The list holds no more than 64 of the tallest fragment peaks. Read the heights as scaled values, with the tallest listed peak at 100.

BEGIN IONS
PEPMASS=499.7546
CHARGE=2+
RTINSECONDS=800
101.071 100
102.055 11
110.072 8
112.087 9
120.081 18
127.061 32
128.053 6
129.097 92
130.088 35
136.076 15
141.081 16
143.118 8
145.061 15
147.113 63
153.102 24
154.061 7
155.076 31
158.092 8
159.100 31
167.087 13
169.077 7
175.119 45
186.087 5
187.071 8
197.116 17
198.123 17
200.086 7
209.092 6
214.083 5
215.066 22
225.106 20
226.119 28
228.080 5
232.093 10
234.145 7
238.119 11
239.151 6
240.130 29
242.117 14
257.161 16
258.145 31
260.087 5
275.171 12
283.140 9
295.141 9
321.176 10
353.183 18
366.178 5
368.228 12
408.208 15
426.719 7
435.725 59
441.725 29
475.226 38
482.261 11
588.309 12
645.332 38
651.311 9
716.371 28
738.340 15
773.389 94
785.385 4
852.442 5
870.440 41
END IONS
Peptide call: [Carbamidomethyl]-APGAGLGQDR
Confidence in the match: more likely than not
Neutral mass: 997.495 Da
Ions assigned: a1 101.071 | imm(R-NH3) 112.087 | y1-NH3 158.092 | y1 175.119 | GAG internal 186.087 | a2 198.123 | b2 226.119 | b3 283.140 | y9-H2O++ 426.719 | y9++ 435.725 | y4 475.226 | y5 588.309 | y6 645.332 | y7 716.371 | y8 773.389 | y9 870.440

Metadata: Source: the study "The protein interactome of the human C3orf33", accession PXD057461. Sample organism: Homo sapiens. Sample details: strain: U2OS; material: cells; genotype: stable expression of 3xFlag-tagged C3orf33; treatment: anti-Flag affinity purification; medium: DMEM high glucose with 10% FBS; extract: anti-Flag bead eluate (3xFlag peptide competition). The protease used was trypsin. The instrument in this experiment was Q Exactive.